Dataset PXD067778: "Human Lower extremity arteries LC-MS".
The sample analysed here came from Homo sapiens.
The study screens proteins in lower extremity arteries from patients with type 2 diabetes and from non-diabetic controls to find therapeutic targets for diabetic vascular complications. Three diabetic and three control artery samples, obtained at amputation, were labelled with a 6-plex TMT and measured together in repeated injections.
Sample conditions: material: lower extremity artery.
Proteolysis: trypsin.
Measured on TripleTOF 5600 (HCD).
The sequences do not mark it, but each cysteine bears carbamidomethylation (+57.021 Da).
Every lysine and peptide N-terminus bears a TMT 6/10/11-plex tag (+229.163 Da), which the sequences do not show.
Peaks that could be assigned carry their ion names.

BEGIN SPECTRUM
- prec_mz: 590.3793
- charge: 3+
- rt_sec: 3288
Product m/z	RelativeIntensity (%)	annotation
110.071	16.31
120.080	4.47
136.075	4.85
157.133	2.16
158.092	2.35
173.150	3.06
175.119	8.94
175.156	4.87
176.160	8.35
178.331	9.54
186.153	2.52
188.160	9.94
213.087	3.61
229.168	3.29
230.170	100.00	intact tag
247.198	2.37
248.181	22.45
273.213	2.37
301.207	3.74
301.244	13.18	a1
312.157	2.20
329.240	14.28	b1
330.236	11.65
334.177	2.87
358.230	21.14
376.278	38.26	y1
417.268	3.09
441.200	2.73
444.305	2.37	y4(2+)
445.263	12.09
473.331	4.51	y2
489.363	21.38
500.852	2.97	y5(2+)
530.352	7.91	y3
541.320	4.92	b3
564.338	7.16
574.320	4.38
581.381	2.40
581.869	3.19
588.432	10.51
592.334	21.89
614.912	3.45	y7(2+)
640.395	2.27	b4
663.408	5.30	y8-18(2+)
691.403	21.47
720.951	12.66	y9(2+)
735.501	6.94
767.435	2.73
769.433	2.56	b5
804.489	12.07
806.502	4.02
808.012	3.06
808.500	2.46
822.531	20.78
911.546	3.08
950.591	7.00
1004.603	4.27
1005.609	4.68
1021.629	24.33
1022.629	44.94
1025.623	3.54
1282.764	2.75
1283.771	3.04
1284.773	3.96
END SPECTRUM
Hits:
- VPDVEIKGPK | high, 99%
Elemental formula: C73[13C]12H144N15[15N]3O21
Bond coverage: 8 of 9
Protein match: Neuroblast differentiation-associated protein AHNAK (AHNAK, Q09666)
Taxon: Homo sapiens
Residues the ladder does not order: P2-D3